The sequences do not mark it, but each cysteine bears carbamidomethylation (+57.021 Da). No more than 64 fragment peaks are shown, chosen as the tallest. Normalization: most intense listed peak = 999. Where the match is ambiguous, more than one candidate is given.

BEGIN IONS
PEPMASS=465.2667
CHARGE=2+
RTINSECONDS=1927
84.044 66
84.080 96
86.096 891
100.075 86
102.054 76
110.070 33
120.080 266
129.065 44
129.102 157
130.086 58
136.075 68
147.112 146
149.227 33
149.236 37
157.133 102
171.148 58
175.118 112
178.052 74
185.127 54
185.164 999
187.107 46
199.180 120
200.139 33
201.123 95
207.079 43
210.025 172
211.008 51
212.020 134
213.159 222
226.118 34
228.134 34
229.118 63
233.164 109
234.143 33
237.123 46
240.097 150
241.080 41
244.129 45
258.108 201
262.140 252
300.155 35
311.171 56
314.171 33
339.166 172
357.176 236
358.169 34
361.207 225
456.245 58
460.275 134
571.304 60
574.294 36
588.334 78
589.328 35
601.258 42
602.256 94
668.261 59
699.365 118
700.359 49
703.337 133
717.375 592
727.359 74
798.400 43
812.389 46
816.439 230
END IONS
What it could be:
  LVEQVVDK (prob. 0.99)
Elemental formula: C41H72N10O14
Precursor mass error: -4.4 ppm
Order not shown by the fragments: none
Peak annotations: 84.044 is immonium E-18, 84.080 is immonium K-17, 86.096 is immonium L/I, 102.054 is immonium E, 129.102 is y1-18, 130.086 is y1-17, 147.112 is y1, 185.164 is a2, 200.139 is internal QV-28, 201.123 is internal VE-28, 213.159 is b2, 228.134 is internal QV, 229.118 is internal VE, 240.097 is internal EQ-18, 244.129 is y2-18, 258.108 is internal EQ, 262.140 is y2, 314.171 is internal VVD, 339.166 is internal VEQ-18, 357.176 is internal VEQ, 361.207 is y3, 456.245 is internal VEQV, 460.275 is y4, 571.304 is y5-17, 588.334 is y5, 699.365 is y6-18, 717.375 is y6, 816.439 is y7

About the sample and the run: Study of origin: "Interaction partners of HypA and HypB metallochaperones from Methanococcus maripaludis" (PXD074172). Sampled organism(s): Methanococcus maripaludis. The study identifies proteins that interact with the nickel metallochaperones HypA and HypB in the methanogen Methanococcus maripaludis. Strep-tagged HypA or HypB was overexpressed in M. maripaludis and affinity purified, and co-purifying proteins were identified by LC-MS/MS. Sample conditions: material: Strep-Tactin affinity-purified protein complexes. Protease for the digest: trypsin. Instrument for these spectra: Orbitrap Fusion Lumos.